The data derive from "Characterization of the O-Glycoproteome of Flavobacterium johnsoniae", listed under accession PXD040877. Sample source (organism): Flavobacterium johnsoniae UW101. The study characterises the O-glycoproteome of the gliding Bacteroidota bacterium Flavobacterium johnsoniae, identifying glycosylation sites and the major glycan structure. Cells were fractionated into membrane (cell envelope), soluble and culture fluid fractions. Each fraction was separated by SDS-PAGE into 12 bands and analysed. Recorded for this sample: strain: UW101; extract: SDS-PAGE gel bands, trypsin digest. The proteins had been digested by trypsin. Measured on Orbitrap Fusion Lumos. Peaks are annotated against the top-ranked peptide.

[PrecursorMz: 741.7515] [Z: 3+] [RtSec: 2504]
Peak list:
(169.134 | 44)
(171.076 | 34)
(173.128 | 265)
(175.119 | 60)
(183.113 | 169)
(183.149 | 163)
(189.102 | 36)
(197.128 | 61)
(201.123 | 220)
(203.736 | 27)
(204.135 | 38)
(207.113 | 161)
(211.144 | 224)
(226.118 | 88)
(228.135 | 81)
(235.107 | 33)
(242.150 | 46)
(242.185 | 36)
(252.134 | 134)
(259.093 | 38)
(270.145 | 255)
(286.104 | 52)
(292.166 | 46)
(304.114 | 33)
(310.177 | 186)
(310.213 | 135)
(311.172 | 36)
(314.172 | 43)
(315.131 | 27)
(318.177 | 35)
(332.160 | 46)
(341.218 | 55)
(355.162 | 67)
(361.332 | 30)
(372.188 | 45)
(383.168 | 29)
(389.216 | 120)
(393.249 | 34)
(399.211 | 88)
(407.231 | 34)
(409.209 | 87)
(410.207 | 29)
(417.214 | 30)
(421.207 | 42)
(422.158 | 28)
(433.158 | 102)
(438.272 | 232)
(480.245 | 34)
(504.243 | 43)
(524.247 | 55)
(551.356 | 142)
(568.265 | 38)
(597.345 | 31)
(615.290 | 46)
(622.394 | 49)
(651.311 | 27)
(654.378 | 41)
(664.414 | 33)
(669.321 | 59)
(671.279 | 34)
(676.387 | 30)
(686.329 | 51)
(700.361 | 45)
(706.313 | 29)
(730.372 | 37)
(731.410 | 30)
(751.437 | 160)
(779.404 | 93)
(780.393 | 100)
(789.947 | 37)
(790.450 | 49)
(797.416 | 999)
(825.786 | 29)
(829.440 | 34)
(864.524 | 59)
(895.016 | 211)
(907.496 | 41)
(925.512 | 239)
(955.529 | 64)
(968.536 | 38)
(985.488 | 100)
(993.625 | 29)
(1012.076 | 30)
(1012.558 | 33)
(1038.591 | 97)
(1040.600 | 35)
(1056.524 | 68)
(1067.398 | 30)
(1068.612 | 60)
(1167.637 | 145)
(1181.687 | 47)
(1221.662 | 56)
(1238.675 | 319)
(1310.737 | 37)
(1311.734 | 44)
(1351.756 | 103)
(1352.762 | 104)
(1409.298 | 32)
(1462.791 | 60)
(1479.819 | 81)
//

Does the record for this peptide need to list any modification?
The answer is no.

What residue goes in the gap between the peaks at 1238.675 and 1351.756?
Difference 113.081, in line with leucine or isoleucine (L/I) (residue mass 113.084).

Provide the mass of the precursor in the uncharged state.
That works out to 2222.233 Da: (m/z − 1.00728) × 3.

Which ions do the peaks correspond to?
204.135 = y2 +GK, 318.177 = y3 +N, 389.216 = y4 +A, 504.243 = y5 +D, 700.361 = y7 +PV, 797.416 = y8 +P, 399.211 = y8^2, 925.512 = y9 +K, 1038.591 = y10 +I, 1167.637 = y11 +E, 1238.675 = y12 +A, 1351.756 = y13 +I, 676.387 = y13^2, 1479.819 = y14 +Q, 789.947 = y15^2 +V, 895.016 = y17^2 +PL, 201.123 = b2 +VT, 372.188 = y4-NH3, 779.404 = y8-H2O, 780.393 = y8-NH3, 907.496 = y9-H2O, 1462.791 = y14-NH3, 731.410 = y14-H2O^2, 183.113 = b2-H2O, 270.145 = b3-H2O, 417.214 = b4-H2O, 173.128 = a2, 169.134 = PV-CO internal, 183.149 = PL-CO internal, 197.128 = PV internal, 207.113 = SF-CO internal, 211.144 = PL internal, 228.135 = VQ internal, 235.107 = SF internal, 242.150 = QI internal, 242.185 = IK internal, 310.213 = PLV internal, 314.172 = IAE internal, 332.160 = SFP internal, 341.218 = LVQ internal, 409.209 = PPVD internal, 438.272 = PLVQ internal, 480.245 = PPVDA internal, 551.356 = PLVQI internal, 622.394 = PLVQIA internal, 790.450 = y15^2 M+1, 1352.762 = y13 M+1

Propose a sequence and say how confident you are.
1. VTSFPLVQIAEIKPPVDANGK, 99%

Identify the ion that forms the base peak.
m/z 797.416 is identified as y8, representing the last 8 residues (PPVDANGK), charge 1+.

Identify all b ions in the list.
b2.

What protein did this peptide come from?
LVIVD repeat protein (Fjoh_2960, A5FFN4), residues 71 to 91.

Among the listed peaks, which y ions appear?
y2, y3, y4, y5, y7, y8, y9, y10, y11, y12, y13, y14, y15 and y17.